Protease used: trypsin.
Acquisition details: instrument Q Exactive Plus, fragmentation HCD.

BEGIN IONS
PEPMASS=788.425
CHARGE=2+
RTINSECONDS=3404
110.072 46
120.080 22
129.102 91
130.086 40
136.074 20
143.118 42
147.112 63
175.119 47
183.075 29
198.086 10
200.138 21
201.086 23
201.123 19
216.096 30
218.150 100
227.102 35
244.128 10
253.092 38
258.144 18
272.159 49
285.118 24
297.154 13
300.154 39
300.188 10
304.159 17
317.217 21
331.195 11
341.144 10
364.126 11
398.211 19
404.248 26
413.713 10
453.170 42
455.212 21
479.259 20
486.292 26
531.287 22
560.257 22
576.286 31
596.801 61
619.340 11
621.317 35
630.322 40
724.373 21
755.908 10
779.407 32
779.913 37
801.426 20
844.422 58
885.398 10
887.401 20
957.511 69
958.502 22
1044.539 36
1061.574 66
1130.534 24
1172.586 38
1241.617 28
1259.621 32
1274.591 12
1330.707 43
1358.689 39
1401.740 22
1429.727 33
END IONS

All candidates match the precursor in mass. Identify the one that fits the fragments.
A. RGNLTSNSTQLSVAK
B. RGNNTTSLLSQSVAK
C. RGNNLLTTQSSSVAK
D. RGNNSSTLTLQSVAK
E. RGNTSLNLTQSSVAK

B, that is, RGNNTTSLLSQSVAK. Matched fragment ions of the b and y series: 9 for A, 14 for B, 9 for C, 10 for D and 12 for E.

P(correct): 0.99
Interpreted peaks:
y1 +K 147.112
y2 +A 218.150
y3 +V 317.217
y4 +S 404.248
y6 +SQ 619.340
b8 844.422
b9 +L 957.511
b9²⁺ 479.259
b10 +S 1044.539
b11 +Q 1172.586
b12 +S 1259.621
b12²⁺ 630.322
b13 +V 1358.689
b14 +A 1429.727
y1-H2O 129.102
y1-NH3 130.086
y2-H2O 200.138
y2-NH3 201.123
y3-NH3 300.188
y14-H2O 1401.740
b8-H2O²⁺ 413.713
b12-H2O 1241.617
b12-H2O²⁺ 621.317
a13 1330.707
prec-H2O²⁺ 779.407
prec-NH3²⁺ 779.913
NT-H2O internal 198.086
NT internal 216.096
SVA internal 258.144